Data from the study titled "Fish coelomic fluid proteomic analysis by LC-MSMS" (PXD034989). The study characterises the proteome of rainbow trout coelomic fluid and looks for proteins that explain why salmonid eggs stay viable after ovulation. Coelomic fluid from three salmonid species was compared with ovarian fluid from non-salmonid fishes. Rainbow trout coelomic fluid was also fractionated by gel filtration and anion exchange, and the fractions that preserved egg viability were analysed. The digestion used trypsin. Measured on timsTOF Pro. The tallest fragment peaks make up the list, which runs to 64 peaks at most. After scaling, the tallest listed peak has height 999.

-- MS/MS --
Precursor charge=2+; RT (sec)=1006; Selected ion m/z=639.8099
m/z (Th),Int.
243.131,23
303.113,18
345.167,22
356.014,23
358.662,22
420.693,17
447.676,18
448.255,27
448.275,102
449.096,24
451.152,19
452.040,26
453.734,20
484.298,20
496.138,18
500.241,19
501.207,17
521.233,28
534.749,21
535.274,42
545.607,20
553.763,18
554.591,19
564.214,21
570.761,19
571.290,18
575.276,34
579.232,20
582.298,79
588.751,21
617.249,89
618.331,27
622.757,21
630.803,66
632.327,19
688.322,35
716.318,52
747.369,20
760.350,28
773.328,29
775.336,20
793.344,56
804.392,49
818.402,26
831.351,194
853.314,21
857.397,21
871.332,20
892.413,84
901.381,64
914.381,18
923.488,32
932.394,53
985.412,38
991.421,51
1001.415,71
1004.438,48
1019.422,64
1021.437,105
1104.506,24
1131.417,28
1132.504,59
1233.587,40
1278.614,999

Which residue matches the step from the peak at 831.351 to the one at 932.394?
With a residue mass of 101.048, threonine (T) matches the gap of 101.043.

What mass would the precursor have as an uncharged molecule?
The calculation (m/z − 1.00728) × 2 returns 1277.605 Da.

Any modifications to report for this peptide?
No.

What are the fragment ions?
448.275 [y(4)+], 582.298 [y(10)++], 617.249 [b(5)+], 716.318 [b(6)+], 358.662 [b(6)++], 831.351 [b(7)+], 932.394 [b(8)+], 1019.422 [b(9)+], 1132.504 [b(10)+], 914.381 [b(8)-H2O+], 1001.415 [b(9)-H2O+], 501.207 [b(9)-H2O++], 688.322 [a(6)+], 1104.506 [a(10)+], 630.803 [parent-H2O++], 1278.614 [parent+]

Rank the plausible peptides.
{"DRDTEVDTSLK": 0.99}

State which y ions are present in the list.
y4 and y10.